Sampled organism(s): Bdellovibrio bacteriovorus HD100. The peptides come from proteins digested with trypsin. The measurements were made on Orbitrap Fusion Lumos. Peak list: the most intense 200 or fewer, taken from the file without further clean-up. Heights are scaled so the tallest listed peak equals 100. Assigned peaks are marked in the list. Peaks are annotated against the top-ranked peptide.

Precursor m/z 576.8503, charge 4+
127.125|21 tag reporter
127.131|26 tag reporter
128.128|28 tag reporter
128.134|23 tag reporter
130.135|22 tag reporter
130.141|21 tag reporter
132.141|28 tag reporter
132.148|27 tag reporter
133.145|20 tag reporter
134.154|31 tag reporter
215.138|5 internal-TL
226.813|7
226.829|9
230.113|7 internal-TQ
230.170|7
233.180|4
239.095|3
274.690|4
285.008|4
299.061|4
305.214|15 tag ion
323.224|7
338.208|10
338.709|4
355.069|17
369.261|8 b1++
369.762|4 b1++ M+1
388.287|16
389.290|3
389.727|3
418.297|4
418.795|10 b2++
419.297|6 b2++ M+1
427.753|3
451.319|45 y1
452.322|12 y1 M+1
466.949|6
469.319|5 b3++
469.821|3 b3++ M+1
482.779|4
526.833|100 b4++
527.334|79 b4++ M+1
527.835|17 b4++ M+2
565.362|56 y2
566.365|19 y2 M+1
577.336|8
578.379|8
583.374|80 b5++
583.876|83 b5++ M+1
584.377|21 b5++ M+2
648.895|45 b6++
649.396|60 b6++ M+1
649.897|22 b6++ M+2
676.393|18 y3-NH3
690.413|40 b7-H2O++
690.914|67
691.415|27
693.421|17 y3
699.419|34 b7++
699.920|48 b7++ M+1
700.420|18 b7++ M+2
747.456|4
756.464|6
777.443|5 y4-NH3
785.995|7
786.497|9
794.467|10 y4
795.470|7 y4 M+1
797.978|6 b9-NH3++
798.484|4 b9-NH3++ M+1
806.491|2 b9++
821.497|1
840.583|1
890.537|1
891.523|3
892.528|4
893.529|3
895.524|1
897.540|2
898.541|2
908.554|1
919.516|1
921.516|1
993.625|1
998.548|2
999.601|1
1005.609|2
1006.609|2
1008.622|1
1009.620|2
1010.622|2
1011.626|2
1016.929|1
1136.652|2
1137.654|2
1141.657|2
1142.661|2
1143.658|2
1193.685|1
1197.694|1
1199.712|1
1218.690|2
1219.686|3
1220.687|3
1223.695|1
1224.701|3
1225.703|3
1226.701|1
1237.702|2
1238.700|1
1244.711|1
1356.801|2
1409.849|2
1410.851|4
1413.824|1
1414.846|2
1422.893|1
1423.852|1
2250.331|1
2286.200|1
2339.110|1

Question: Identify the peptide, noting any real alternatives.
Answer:
#1 (tmtpro)-K(tmtpro)VTDLMTLTQNK(tmtpro) [99%]

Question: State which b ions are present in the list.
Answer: b1, b2, b3, b4, b5, b6, b7 and b9.